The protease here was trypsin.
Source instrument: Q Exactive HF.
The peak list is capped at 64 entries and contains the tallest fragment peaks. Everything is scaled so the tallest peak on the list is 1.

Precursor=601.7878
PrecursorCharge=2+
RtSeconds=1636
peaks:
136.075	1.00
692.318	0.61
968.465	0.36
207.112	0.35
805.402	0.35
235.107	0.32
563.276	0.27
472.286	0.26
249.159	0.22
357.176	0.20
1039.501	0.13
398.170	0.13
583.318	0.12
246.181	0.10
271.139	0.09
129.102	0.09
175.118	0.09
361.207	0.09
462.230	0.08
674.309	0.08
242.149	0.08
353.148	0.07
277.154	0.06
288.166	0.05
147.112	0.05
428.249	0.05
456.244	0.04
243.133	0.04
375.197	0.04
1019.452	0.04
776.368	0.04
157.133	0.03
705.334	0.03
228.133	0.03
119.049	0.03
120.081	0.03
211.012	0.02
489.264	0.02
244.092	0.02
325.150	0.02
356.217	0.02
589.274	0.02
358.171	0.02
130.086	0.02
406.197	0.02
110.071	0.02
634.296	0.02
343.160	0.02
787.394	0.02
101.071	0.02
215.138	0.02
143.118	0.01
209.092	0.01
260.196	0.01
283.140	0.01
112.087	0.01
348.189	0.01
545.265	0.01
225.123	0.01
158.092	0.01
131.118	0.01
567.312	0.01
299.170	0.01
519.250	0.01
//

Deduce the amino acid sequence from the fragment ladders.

The precursor at m/z 601.7878, charge 2+, has a neutral mass of 1201.561 Da.

y ladder, read from the C-terminal end, beginning with water plus a proton (19.018):
y1 175.118: +156.100 = R
y2 288.166: +113.048 = P(+15.99)
y3 375.197: +87.031 = S
y4 462.230: +87.033 = S
y5 563.276: +101.046 = T
y6 692.318: +129.042 = E
y7 805.402: +113.084 = L/I
y8 968.465: +163.063 = Y
y9 1039.501: +71.036 = A
The whole peptide (MH+) lies 163.07 above the last y ion, matching Y

Reading the b ions from the N-terminus, with a proton (1.007) as the start:
b2 235.107: +234.100 = a gap (could be A + Y, or F + S, or H + P, in either order)
b3 398.170: +163.063 = Y

The matched peptide is YAYIETSSP[Oxidation]R, calculated mass 1201.562 Da. The mass differences alone cannot distinguish L from I.

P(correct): 90%
Fragment ions:
- 175.12: y(1)
- 288.17: y(2)
- 375.20: y(3)
- 462.23: y(4)
- 563.28: y(5)
- 692.32: y(6)
- 805.40: y(7)
- 968.47: y(8)
- 1039.50: y(9)
- 235.11: b(2)
- 398.17: b(3)
- 158.09: y(1)-NH3
- 271.14: y(2)-NH3
- 358.17: y(3)-NH3
- 545.27: y(5)-H2O
- 674.31: y(6)-H2O
- 787.39: y(7)-H2O
- 207.11: a(2)
- 215.14: IE-CO internal
- 225.12: IE-H2O internal
- 243.13: IE internal
- 249.16: YI-CO internal
- 277.15: YI internal
- 348.19: AYI internal
- 406.20: YIE internal
- 112.09: R-NH3 immonium
- 136.08: Y immonium